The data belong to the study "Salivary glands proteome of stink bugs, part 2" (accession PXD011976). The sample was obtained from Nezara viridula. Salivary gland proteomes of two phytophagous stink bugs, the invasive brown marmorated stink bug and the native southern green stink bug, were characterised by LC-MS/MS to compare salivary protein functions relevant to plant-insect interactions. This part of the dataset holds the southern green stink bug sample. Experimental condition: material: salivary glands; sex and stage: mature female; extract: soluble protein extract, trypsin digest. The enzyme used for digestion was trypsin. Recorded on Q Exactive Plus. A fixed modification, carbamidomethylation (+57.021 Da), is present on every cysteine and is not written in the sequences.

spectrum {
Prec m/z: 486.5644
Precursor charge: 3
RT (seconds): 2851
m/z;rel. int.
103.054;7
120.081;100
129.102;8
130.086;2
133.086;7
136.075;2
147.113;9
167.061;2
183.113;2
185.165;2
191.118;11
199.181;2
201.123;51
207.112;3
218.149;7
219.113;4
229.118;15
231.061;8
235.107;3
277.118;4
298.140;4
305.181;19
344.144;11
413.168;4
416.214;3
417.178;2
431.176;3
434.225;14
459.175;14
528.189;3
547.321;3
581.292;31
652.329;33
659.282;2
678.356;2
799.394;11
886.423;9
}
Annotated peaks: 120.081 (imm(F)), 129.102 (y1-H2O), 130.086 (y1-NH3), 147.113 (y1), 191.118 (int(FA-CO)), 201.123 (a2), 207.112 (int(SF-CO)), 218.149 (y2), 219.113 (int(FA)), 229.118 (b2), 231.061 (int(DD)), 235.107 (int(SF)), 277.118 (int(FE)), 305.181 (y3), 344.144 (b3), 416.214 (y4-H2O), 431.176 (a4), 434.225 (y4), 459.175 (b4), 581.292 (y5), 652.329 (y6), 659.282 (b6), 799.394 (y7), 886.423 (y8)
Top hit: DLDDLSFAFESAK
Match confidence: very strong
Share of listed intensity explained: 90% | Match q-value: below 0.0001 | Observed mass: 1456.671 Da | Order taken from the database: D1-L2